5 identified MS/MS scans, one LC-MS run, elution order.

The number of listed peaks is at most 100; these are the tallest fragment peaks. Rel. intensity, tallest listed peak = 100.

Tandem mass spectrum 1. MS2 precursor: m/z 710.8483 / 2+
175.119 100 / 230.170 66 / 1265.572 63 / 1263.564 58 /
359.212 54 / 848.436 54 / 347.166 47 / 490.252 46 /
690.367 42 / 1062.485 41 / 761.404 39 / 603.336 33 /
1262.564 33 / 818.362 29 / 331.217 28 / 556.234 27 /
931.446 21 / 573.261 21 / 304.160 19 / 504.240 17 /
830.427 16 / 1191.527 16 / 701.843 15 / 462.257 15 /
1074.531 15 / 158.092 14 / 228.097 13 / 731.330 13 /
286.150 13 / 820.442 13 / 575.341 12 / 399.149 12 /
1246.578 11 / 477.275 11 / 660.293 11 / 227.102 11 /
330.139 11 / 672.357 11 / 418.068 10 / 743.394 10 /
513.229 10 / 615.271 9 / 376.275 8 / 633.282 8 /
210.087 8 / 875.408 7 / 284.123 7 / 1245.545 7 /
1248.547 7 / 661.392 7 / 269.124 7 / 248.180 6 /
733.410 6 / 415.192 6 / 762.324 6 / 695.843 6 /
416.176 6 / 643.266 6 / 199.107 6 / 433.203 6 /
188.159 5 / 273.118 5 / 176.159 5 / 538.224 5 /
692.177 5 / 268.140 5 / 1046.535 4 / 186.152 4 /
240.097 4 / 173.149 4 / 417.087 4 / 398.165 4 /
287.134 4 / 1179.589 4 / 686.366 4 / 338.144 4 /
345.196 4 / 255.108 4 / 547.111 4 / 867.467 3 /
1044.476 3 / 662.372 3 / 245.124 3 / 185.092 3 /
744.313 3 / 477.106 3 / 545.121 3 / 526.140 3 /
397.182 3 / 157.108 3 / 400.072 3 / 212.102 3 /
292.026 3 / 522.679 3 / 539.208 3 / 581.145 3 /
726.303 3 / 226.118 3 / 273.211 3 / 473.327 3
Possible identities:
  (+229.16)-EMLSASPEGDR 99%
Calculated mass: 1419.6867 Da; Precursor mass error: -3.3 ppm; Protein match: Probable ubiquitin carboxyl-terminal hydrolase FAF (faf, P55824); Organism: Drosophila melanogaster
Peak annotations: 175.12 y1, 347.17 y3, 573.26 y5, 287.13 y5^2+, 660.29 y6, 731.33 y7, 818.36 y8, 931.45 y9, 1062.49 y10, 359.21 b1, 490.25 b2, 603.34 b3, 690.37 b4, 761.40 b5, 848.44 b6, 1074.53 b8, 1246.58 b10, 157.11 y1-H2O, 158.09 y1-NH3, 273.12 y2-NH3, 330.14 y3-NH3, 556.23 y5-NH3, 643.27 y6-NH3, 1044.48 y10-H2O, 672.36 b4-H2O, 743.39 b5-H2O, 830.43 b6-H2O, 331.22 a1, 462.26 a2, 575.34 a3, 662.37 a4, 733.41 a5, 820.44 a6, 1046.54 a8, 701.84 precursor-H2O^2+, 185.09 int. SP, 199.11 int. PE-CO, 227.10 int. PE, 284.12 int. PEG, 399.15 int. PEGD, 230.17 tag ion

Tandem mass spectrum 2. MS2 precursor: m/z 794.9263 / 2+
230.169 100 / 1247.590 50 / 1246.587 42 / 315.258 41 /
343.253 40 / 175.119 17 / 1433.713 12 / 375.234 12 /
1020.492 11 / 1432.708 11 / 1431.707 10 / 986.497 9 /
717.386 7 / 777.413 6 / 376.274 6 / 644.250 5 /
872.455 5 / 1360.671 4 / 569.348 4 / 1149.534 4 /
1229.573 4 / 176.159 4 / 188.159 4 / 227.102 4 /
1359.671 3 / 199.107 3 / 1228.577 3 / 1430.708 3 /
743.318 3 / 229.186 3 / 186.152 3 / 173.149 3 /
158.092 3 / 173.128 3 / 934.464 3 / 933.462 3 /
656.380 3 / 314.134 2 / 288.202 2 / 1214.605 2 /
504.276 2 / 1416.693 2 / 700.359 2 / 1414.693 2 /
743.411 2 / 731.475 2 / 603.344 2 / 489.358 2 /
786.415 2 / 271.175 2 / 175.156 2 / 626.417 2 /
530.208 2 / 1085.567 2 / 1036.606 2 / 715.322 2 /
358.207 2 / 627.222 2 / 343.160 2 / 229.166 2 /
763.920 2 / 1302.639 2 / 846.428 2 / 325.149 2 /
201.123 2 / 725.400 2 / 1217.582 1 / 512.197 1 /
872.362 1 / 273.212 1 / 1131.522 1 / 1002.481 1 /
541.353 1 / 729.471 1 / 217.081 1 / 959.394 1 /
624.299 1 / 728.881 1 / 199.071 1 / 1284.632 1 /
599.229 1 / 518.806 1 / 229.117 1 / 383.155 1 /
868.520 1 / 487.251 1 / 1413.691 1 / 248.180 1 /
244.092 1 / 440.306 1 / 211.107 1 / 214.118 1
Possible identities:
  (+229.16)-LPESSENVESIR 90%
Calculated mass: 1587.8307 Da; Precursor mass error: +4.6 ppm
Peak annotations: 175.12 y1, 288.20 y2, 375.23 y3, 504.28 y4, 603.34 y5, 717.39 y6, 846.43 y7, 933.46 y8, 1020.49 y9, 1149.53 y10, 1246.59 y11, 343.25 b1, 440.31 b2, 569.35 b3, 656.38 b4, 743.41 b5, 872.46 b6, 986.50 b7, 1085.57 b8, 1214.61 b9, 158.09 y1-NH3, 271.18 y2-NH3, 358.21 y3-NH3, 487.25 y4-NH3, 700.36 y6-NH3, 1002.48 y9-H2O, 1131.52 y10-H2O, 1228.58 y11-H2O, 725.40 b5-H2O, 315.26 a1, 541.35 a3, 173.13 int. SI-CO, 199.07 int. ES-H2O, 199.11 int. PE-CO, 201.12 int. SI, 211.11 int. VE-H2O, 214.12 int. NV, 217.08 int. ES, 227.10 int. PE, 229.12 int. VE, 244.09 int. EN, 314.13 int. PES, 325.15 int. ENV-H2O, 343.16 int. ENV, 530.21 int. PESSE, 644.25 int. PESSEN, 230.17 tag ion, 934.46 y8 iso1, 1229.57 y11-H2O iso1, 1247.59 y11 iso1

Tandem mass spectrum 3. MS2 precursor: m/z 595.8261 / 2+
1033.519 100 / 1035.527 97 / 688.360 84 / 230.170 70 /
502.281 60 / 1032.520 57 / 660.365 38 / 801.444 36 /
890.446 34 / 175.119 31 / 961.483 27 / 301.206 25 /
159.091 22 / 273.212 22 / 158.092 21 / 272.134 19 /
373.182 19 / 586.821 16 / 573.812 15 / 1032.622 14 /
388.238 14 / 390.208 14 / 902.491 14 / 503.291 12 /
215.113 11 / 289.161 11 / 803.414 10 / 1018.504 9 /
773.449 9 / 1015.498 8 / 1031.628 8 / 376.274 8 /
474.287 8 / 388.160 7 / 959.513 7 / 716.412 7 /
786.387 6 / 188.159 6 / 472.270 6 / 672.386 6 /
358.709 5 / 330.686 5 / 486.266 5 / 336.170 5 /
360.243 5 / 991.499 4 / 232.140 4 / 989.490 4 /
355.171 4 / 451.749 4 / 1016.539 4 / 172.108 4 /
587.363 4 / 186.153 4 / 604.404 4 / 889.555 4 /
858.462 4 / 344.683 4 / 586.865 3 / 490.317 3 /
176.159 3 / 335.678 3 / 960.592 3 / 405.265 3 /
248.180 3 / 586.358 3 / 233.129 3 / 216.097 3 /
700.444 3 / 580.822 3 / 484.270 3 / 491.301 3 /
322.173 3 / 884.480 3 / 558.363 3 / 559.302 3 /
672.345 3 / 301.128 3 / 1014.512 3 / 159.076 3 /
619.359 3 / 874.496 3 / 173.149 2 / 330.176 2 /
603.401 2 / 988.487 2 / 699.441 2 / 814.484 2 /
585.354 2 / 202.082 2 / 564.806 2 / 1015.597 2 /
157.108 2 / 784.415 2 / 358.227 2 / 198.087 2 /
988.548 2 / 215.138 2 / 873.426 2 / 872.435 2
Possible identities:
  (+229.16)-ASNWLTGGR 99%
Calculated mass: 1189.6407 Da; Precursor mass error: -2.5 ppm
Peak annotations: 175.12 y1, 232.14 y2, 289.16 y3, 390.21 y4, 503.29 y5, 803.41 y7, 890.45 y8, 301.21 b1, 388.24 b2, 502.28 b3, 688.36 b4, 801.44 b5, 902.49 b6, 959.51 b7, 1016.54 b8, 157.11 y1-H2O, 158.09 y1-NH3, 215.11 y2-NH3, 272.13 y3-NH3, 373.18 y4-NH3, 486.27 y5-NH3, 672.35 y6-NH3, 786.39 y7-NH3, 872.44 y8-H2O, 873.43 y8-NH3, 484.27 b3-H2O, 784.42 b5-NH3, 884.48 b6-H2O, 273.21 a1, 360.24 a2, 474.29 a3, 660.37 a4, 773.45 a5, 874.50 a6, 586.82 precursor-H2O^2+, 159.08 int. TG, 198.09 int. TGG-H2O, 202.08 int. SN, 215.14 int. LT, 216.10 int. TGG, 301.13 int. NW, 388.16 int. SNW, 159.09 imm. W, 230.17 tag ion

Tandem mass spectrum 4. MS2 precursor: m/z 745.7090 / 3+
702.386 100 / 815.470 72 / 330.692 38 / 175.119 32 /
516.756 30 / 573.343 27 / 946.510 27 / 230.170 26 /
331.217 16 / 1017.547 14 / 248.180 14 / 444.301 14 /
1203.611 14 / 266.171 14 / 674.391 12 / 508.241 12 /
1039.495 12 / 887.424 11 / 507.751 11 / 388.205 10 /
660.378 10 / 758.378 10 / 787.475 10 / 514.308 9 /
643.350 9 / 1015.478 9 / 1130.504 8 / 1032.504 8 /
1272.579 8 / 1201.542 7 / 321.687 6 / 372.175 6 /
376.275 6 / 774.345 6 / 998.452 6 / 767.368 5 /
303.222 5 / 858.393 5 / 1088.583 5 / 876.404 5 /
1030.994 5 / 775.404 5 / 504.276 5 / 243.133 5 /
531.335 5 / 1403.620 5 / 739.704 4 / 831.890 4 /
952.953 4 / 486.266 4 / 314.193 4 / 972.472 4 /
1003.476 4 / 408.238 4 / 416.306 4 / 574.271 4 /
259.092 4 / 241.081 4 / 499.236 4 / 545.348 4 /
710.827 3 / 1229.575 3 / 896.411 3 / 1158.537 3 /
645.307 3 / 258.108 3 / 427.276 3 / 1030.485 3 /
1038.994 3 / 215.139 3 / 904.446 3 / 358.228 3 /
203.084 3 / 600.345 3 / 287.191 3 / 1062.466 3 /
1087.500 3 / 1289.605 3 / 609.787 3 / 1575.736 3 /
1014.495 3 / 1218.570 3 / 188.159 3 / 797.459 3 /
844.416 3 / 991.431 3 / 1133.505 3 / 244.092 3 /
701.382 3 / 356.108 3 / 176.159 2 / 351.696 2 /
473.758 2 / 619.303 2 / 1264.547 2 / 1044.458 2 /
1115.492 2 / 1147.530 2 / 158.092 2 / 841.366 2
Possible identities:
  (+229.16)-TIEEIMAADQEDESLRR 99%
Calculated mass: 2234.1052 Da; Precursor mass error: +0.0 ppm; Protein match: Rho GDP-dissociation inhibitor 3 (RhoGDI, Q9VW59); Organism: Drosophila melanogaster
Peak annotations: 175.12 y1, 531.34 y4, 266.17 y4^2+, 660.38 y5, 330.69 y5^2+, 775.40 y6, 388.21 y6^2+, 904.45 y7, 1032.50 y8, 516.76 y8^2+, 1147.53 y9, 574.27 y9^2+, 1218.57 y10, 609.79 y10^2+, 1289.61 y11, 645.31 y11^2+, 710.83 y12^2+, 767.37 y13^2+, 831.89 y14^2+, 896.41 y15^2+, 952.95 y16^2+, 331.22 b1, 444.30 b2, 573.34 b3, 702.39 b4, 815.47 b5, 946.51 b6, 1017.55 b7, 1088.58 b8, 1203.61 b9, 1575.74 b12, 1030.99 b16^2+, 158.09 y1-NH3, 314.19 y2-NH3, 427.28 y3-NH3, 514.31 y4-NH3, 643.35 y5-NH3, 321.69 y5-H2O^2+, 758.38 y6-NH3, 887.42 y7-NH3, 1014.50 y8-H2O, 1015.48 y8-NH3, 507.75 y8-H2O^2+, 508.24 y8-NH3^2+, 1130.50 y9-NH3, 1201.54 y10-NH3, 1272.58 y11-NH3, 1403.62 y12-NH3, 797.46 b5-H2O, 303.22 a1, 416.31 a2, 545.35 a3, 674.39 a4, 787.48 a5, 739.70 precursor-H2O^3+, 203.08 int. MA, 215.14 int. IE-CO, 241.08 int. EE-H2O, 243.13 int. IE, 244.09 int. DQ, 258.11 int. QE, 259.09 int. EE, 372.18 int. IEE, 486.27 int. ESLR, 230.17 tag ion

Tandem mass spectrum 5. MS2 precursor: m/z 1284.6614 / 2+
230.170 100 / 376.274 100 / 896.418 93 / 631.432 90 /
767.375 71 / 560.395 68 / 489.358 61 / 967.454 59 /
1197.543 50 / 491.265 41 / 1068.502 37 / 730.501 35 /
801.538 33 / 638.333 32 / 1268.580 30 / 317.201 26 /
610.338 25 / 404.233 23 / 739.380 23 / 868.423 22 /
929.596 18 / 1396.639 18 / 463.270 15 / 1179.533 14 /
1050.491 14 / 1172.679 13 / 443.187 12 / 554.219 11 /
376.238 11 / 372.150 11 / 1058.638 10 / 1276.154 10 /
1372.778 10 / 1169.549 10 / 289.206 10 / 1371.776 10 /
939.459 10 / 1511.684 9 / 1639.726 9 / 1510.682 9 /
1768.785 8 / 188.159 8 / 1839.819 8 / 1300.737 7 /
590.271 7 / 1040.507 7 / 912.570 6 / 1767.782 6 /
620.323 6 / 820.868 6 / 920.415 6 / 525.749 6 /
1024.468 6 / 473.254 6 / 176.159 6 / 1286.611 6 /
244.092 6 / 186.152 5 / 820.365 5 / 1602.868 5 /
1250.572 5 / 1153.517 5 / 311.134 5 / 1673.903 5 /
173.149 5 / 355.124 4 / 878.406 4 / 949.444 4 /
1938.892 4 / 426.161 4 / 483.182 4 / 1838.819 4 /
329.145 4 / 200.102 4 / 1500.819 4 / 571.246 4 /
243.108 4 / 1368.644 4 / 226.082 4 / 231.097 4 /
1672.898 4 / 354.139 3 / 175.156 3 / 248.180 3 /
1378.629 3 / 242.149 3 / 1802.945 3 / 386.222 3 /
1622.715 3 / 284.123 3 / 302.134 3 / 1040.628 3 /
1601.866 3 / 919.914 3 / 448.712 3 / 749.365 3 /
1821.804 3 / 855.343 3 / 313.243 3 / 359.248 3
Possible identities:
  (+229.16)-SSSFEEATEAQNEQAVAALK(+229.16) 99%
Calculated mass: 2567.3121 Da; Precursor mass error: -1.5 ppm; Protein match: Limpet, isoform K (Lmpt, Q7KUQ6); Organism: Drosophila melanogaster
Peak annotations: 376.27 y1, 489.36 y2, 560.40 y3, 631.43 y4, 730.50 y5, 801.54 y6, 929.60 y7, 1058.64 y8, 1172.68 y9, 1300.74 y10, 1371.78 y11, 1500.82 y12, 1601.87 y13, 1672.90 y14, 317.20 b1, 404.23 b2, 491.27 b3, 638.33 b4, 767.38 b5, 896.42 b6, 967.45 b7, 1068.50 b8, 1197.54 b9, 1268.58 b10, 1396.64 b11, 1510.68 b12, 1639.73 b13, 1767.78 b14, 1838.82 b15, 359.25 y1-NH3, 912.57 y7-NH3, 1040.63 y8-H2O, 386.22 b2-H2O, 473.25 b3-H2O, 620.32 b4-H2O, 749.37 b5-H2O, 878.41 b6-H2O, 949.44 b7-H2O, 1050.49 b8-H2O, 1179.53 b9-H2O, 1250.57 b10-H2O, 1378.63 b11-H2O, 1821.80 b15-NH3, 289.21 a1, 376.24 a2, 463.27 a3, 610.34 a4, 739.38 a5, 868.42 a6, 939.46 a7, 1040.51 a8, 1169.55 a9, 1368.64 a11, 1276.15 precursor-NH3^2+, 200.10 int. AQ, 226.08 int. NE-H2O, 231.10 int. TE, 242.15 int. AVA, 243.11 int. QN, 244.09 int. NE, 284.12 int. EAT-H2O, 302.13 int. EAT, 311.13 int. EAQ-H2O, 329.15 int. EAQ, 354.14 int. QNE-H2O, 372.15 int. QNE, 443.19 int. EAQN, 230.17 tag ion, 1372.78 y11 iso1, 1511.68 b12 iso1, 1602.87 y13 iso1, 1673.90 y14 iso1, 1768.79 b14 iso1, 1839.82 b15 iso1

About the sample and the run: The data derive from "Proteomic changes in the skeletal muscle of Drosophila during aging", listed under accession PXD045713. In terms of species, the sample is from Drosophila melanogaster. The sample: run type: fraction series; strain: w1118; material: thorax (skeletal muscle), male; mixed conditions: age 1 week and 8 weeks; fraction: 4. The proteins underwent trypsin digestion. Fragmentation was carried out by HCD, with Orbitrap Fusion as the instrument.